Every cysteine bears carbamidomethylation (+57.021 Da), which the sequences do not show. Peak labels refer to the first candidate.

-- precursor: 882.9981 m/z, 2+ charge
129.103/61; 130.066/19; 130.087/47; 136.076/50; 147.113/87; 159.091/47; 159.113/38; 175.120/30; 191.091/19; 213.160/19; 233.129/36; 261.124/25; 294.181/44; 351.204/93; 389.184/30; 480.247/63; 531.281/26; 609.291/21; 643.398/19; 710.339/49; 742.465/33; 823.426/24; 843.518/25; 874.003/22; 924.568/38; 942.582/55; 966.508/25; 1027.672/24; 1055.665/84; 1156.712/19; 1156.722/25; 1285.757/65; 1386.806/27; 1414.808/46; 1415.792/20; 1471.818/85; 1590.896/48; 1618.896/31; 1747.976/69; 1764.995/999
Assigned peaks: [(1764.995, "parent"), (351.204, "y3"), (147.113, "y1"), (1471.818, "b13"), (1055.665, "b9"), (1285.757, "b11"), (480.247, "y4"), (129.103, "y1-H2O"), (942.582, "b8"), (136.076, "imm(Y)"), (710.339, "y6"), (1590.896, "y14-H2O"), (130.087, "y1-NH3"), (1414.808, "b12"), (294.181, "y2"), (924.568, "b8-H2O"), (233.129, "YP-CO internal"), (742.465, "b6"), (1618.896, "b14"), (1386.806, "a12"), (261.124, "YP internal"), (843.518, "b7"), (1027.672, "a9"), (823.426, "y7"), (874.003, "parent-H2O^2"), (609.291, "y5"), (213.160, "IV internal"), (643.398, "b5"), (1156.712, "b10")]
Sequences that fit:
1. RIYPIVTVITEEGFK [confident]
Modified residues: none | Chemical formula: C83H133N19O23 | Error: -0.3 ppm | Observed mass: 1763.982 Da

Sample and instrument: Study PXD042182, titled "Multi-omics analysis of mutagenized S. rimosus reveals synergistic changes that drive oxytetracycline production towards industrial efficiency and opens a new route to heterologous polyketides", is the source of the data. The sample was sourced from Streptomyces rimosus subsp. rimosus. Sample conditions: material: cells. The peptides come from proteins digested with trypsin. Spectra were acquired on Q Exactive HF. Note that fragments of known charge are reported as if singly charged.